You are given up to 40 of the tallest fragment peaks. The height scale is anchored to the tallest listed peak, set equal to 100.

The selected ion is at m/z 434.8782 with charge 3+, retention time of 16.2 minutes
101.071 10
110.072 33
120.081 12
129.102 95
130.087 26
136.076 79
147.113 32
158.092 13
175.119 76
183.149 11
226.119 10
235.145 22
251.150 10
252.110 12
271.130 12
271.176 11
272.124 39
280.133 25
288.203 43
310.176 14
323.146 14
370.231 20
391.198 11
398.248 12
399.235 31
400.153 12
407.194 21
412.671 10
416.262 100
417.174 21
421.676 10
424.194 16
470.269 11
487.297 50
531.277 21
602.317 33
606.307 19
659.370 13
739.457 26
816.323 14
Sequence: ANHTYNDAQIR
Assignment confidence: confident
Alternative assignments: none in contention
Monoisotopic mass: 1301.6113 Da
Mass error: +1.2 ppm
Bonds covered: 6 of 10
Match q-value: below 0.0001
Order taken from the database: A1-H3, Y5-D7
Peak assignments: 175.119 y1 +R; 288.203 y2 +I; 416.262 y3 +Q; 487.297 y4 +A; 323.146 b3 +ANH; 424.194 b4 +T; 816.323 b7 +YND; 271.176 y2-NH3; 398.248 y3-H2O; 399.235 y3-NH3; 470.269 y4-NH3; 400.153 b7-NH3(2+); 158.092 a2; 252.110 int. NH; 101.071 imm Q; 110.072 imm H; 136.076 imm Y

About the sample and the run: Derived from Maribacter sp. MAR_2009_72. Cleaved with trypsin. Note that the data were acquired on Q Exactive HF with HCD fragmentation.